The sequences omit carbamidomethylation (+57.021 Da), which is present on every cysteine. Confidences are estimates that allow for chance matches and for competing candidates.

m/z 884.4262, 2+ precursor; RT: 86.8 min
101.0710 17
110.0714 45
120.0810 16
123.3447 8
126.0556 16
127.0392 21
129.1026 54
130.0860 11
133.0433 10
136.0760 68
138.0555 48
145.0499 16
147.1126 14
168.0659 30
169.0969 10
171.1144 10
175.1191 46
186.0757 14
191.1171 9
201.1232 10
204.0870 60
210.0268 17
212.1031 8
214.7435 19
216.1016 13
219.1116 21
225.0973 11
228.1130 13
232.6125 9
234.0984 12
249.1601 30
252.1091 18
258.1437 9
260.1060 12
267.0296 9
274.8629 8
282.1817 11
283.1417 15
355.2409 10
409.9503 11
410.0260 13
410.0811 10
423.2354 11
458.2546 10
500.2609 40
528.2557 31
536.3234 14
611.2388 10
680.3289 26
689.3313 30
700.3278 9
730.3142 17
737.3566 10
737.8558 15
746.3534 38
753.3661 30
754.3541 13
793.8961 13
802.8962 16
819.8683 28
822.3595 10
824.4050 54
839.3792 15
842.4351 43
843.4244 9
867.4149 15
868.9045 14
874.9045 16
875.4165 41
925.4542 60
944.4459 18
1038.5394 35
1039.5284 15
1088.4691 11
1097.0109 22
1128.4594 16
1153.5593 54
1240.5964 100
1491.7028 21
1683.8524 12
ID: YLGGHSDLTAGCLTFR
Assignment confidence: very strong, 99%
Molecular formula: C77H118N22O24S
Monoisotopic mass: 1766.8410 Da
Precursor error: -1.8 ppm
Share of listed intensity explained: 51%
Observed mass: 1766.838 Da
Explained peaks: 110.0714 = Imm-H; 120.0810 = Imm-F; 133.0433 = Imm-C(cam); 136.0760 = Imm-Y; 171.1144 = internal LG; 175.1191 = y1; 225.0973 = internal HS; 249.1601 = a2; 252.1091 = internal GGH; 423.2354 = y3; 500.2609 = a5; 528.2557 = b5; 536.3234 = y4; 680.3289 = y12-H2O++; 689.3313 = y12++; 730.3142 = b7; 746.3534 = y14++; 753.3661 = y6; 793.8961 = y15-H2O++; 802.8962 = y15++; 824.4050 = y7; 875.4165 = precursor-H2O++; 925.4542 = y8; 944.4459 = b9; 1038.5394 = y9; 1153.5593 = y10; 1240.5964 = y11; 1491.7028 = y14

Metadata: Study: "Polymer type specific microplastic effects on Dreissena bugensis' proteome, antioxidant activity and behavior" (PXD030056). The biological source of the sample is Dreissena rostriformis bugensis. Experimental condition: material: digestive gland. Digestion: trypsin. The experiment used Q Exactive HF-X as its mass spectrometer.